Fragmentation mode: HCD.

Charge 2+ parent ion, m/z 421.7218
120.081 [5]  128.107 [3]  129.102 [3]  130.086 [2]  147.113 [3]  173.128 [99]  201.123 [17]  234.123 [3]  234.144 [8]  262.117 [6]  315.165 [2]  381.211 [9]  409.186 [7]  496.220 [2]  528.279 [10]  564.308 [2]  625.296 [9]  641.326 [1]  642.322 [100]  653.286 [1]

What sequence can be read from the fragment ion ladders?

Precursor: m/z 421.7218; charge: 2+; neutral mass: 841.429 Da.

From a start of water plus a proton (19.018), the y ions read from the C-terminal end:
y1 147.113: +128.095 = K
y2 234.144: +87.031 = S
y3 381.211: +147.067 = F
y4 528.279: +147.068 = F
y5 642.322: +114.043 = N
Whole peptide (MH+) minus the last y ion: 200.11 = a gap that may be L/I + S, or T + V (this step gives no order)

The b-ion series, read from the N-terminus, with a start of 1.007 (one proton):
b2 201.123: +200.116 = a gap that may be L/I + S, or T + V (this step gives no order)
b3 315.165: +114.042 = N

Reading, N- to C-terminus: (200.116 Da)NFFSK (unresolved stretches are given as masses).

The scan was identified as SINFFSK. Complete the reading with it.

200.116 = SI (calculated 200.116)
Total: 841.433 Da calculated, 841.429 Da from the precursor.

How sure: confident, 99%
Peaks accounted for:
* 120.081 = imm. F
* 129.102 = y1-H2O
* 130.086 = y1-NH3
* 147.113 = y1
* 173.128 = a2
* 201.123 = b2
* 234.123 = int NF-CO
* 234.144 = y2
* 262.117 = int NF
* 315.165 = b3
* 381.211 = y3
* 409.186 = int NFF
* 496.220 = int NFFS
* 528.279 = y4
* 625.296 = y5-NH3
* 642.322 = y5